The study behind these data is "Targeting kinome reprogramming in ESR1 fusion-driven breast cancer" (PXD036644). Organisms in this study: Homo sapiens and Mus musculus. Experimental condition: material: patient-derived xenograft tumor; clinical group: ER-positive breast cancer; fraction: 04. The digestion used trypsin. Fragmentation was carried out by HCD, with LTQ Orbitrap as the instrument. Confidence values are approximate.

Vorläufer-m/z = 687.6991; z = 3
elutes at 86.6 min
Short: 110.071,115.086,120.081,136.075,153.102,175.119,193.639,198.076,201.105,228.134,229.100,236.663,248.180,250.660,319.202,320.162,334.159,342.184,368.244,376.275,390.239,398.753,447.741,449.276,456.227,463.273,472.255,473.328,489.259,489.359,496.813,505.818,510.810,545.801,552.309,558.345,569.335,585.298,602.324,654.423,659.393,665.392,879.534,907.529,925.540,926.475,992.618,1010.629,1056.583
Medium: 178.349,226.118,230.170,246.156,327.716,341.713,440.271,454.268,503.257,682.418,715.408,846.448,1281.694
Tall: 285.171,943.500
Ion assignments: 175.119 y_1+ | 246.156 y_2+ | 602.324 y_5+ | 715.408 y_6+ | 846.448 y_7+ | 943.500 y_8+ | 472.255 y_8++ | 1056.583 y_9+ | 1281.694 y_11+ | 193.639 b_1++ | 250.660 b_2++ | 334.159 b_3++ | 503.257 b_6++ | 585.298 y_5-NH3+ | 926.475 y_8-NH3+ | 569.335 b_3-H3PO4+ | 285.171 b_3-H3PO4++ | 682.418 b_4-H3PO4+ | 341.713 b_4-H3PO4++ | 390.239 b_5-H3PO4++ | 907.529 b_6-H3PO4+ | 454.268 b_6-H3PO4++ | 510.810 b_7-H3PO4++ | 201.105 internal PM-CO | 226.118 internal PQ | 228.134 internal LN | 229.100 internal PM | 342.184 internal IPM | 456.227 internal PMLN | 230.170 cleaved tag
Best match: (tmt)-RNS(ph)LPQIPMLNLEAR 0.99
Formula: C83[13C]4H151N25[15N]O27PS
Calculated mass: 2060.0805 Da
Intensity explained: 67%
Backbone bonds with an ion: 11 of 14
Source protein: Protein-tyrosine kinase 2-beta (PTK2B, Q14289)
Protein positions: 373-387
Protein's organism: Homo sapiens
Order taken from the database: P5-Q6, N11-E13